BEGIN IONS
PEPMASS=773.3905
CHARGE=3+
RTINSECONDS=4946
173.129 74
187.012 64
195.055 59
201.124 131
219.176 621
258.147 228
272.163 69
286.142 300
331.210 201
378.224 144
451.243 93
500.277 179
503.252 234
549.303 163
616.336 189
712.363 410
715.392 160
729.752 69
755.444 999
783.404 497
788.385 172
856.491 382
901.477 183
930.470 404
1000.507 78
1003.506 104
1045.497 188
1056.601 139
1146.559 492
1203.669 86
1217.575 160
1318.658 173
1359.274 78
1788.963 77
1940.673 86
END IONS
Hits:
1. [Carbamidomethyl]-VEPLYELVTATDFAYSSTVR [low]
2. VE[Carbamidomethyl]PLYELVTATDFAYSSTVR [very low]
Too few site-determining ions to place the modification firmly.
Neutral mass: 2317.150 Da
Peaks accounted for (best match): 549.303 y5, 712.363 y6, 783.404 y7, 930.470 y8, 1045.497 y9, 1146.559 y10, 1217.575 y11, 286.142 b2, 788.385 b6, 901.477 b7, 258.147 a2, 173.129 int(VT-CO), 201.124 int(VT), 272.163 int(VTA), 503.252 int(EPLY), 616.336 int(PLYEL)

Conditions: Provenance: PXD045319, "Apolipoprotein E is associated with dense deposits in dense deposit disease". The origin of the sample is Homo sapiens. The sample: material: laser-microdissected glomeruli (FFPE kidney biopsy); clinical group: dense deposit disease. The enzyme used for digestion was trypsin.